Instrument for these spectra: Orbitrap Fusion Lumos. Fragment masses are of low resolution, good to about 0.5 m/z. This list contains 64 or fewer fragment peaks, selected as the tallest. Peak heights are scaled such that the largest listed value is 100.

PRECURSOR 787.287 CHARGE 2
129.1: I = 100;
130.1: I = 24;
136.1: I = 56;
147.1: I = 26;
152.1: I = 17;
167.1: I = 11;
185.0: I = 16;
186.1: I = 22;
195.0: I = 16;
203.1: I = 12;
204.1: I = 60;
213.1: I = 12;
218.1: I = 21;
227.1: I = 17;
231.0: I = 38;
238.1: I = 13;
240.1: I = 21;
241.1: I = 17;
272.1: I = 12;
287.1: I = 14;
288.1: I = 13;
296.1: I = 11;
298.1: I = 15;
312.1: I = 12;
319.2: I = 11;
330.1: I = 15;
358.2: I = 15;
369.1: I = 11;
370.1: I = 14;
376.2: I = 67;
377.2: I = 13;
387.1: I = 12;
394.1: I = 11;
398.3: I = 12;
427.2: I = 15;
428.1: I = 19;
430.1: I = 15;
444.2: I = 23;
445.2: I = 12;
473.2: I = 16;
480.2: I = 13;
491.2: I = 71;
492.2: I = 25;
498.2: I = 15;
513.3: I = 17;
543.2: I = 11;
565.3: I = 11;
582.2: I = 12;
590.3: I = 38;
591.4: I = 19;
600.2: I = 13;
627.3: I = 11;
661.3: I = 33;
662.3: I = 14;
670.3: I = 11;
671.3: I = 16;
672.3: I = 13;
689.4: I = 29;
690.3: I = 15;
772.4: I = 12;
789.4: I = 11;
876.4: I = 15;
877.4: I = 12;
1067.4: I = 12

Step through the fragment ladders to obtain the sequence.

A neutral mass of 1572.559 Da follows from the precursor at m/z 787.287 with charge 2+.

y ions: C-terminus first, starting mass water plus a proton (19.018):
y1 147.1: +128.1 = K/Q
y2 204.1: +57.0 = G
y3 319.2: +115.1 = D
y4 376.2: +57.0 = G
y5 491.2: +115.0 = D
y6 590.3: +99.1 = V
y7 661.3: +71.0 = A
y8 789.4: +128.1 = K/Q
y9 876.4: +87.0 = S
From the final y ion to the full peptide (MH+): 697.2 = a gap, not read here

b ladder (N-terminus first), start = proton (1.007):
b2 231.0: +230.0 = a gap consistent with D + D, or E + T, or M + V
b3 288.1: +57.1 = G

Between the cleavages of b 288.1 and y 876.4, by the precursor mass: 410.1 = a gap, not read here

Combined: [gap 230.0]G[gap 410.1]S(K/Q)AVDGDG(K/Q). These steps give only the mass of each gap.

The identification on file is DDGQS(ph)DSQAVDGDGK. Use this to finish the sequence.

230.0: DD, 230.054 by calculation
410.1: QS(ph)D, 410.084 by calculation
Whole peptide: calculated 1572.558 Da, measured 1572.559.

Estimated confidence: 0.98
Fragment ions: 129.1 y1-H2O+, 147.1 y1+, 186.1 y2-H2O+, 203.1 a2+, 204.1 y2+, 213.1 b2-H2O+, 231.0 b2+, 288.1 b3+, 319.2 y3+, 358.2 y4-H2O+, 376.2 y4+, 377.2 y4+ isotope, 473.2 y5-H2O+, 491.2 y5+, 492.2 y5+ isotope, 590.3 y6+, 591.4 y6+ isotope, 600.2 b6-H3PO4+, 661.3 y7+, 662.3 y7+ isotope, 670.3 a6+, 772.4 y8-NH3+, 789.4 y8+, 876.4 y9+